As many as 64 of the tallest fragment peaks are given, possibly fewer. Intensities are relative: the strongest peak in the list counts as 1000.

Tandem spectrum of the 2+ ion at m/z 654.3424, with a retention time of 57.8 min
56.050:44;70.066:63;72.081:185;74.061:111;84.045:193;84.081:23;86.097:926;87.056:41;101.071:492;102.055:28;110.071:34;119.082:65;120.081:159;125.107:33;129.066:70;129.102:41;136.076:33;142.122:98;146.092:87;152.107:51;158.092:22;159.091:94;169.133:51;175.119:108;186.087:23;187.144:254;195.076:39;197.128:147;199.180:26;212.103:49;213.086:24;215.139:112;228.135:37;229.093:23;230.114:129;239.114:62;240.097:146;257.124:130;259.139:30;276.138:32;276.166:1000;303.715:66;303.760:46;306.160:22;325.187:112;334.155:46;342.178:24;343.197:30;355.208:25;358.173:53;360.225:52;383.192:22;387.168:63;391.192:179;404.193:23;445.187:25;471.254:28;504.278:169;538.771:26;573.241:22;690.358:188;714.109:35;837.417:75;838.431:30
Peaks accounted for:
m/z 175.12: y1 +R
m/z 276.17: y2 +T
m/z 391.19: y3 +D
m/z 504.28: y4 +L
m/z 690.36: y5 +W
m/z 837.42: y6 +F
m/z 215.14: b2 +LT
m/z 343.20: b3 +Q
m/z 471.25: b4 +Q
m/z 158.09: y1-NH3
m/z 259.14: y2-NH3
m/z 197.13: b2-H2O
m/z 325.19: b3-H2O
m/z 187.14: a2
m/z 212.10: int TQ-H2O
m/z 230.11: int TQ
m/z 257.12: int QQ
m/z 306.16: int FW-CO
m/z 334.16: int FW
m/z 358.17: int TQQ
m/z 404.19: int QQF
m/z 74.06: imm T
m/z 84.05: imm Q-NH3
m/z 86.10: imm L/I
m/z 101.07: imm Q
m/z 120.08: imm F
m/z 159.09: imm W
Possible identities:
1. LTQQFWLDTR [0.99]
Calculated monoisotopic mass: 1306.6670 Da; Matched intensity: 73%; Protein match: ribonucleoside-diphosphate reductase (nrdF, A0A3F3HC31); Species: Fructobacillus tropaeoli; Residues whose order the peaks leave open: L1-T2

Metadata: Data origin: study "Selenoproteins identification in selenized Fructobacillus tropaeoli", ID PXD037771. Species: Fructobacillus tropaeoli. Experimental condition: strain: CRL 2034; material: cell-free extract; medium: MRSf; time: 24 h growth; extract: size-exclusion chromatography selenium peak fraction, trypsin digest. Digested with trypsin. Fragmentation: HCD; instrument: Q Exactive HF.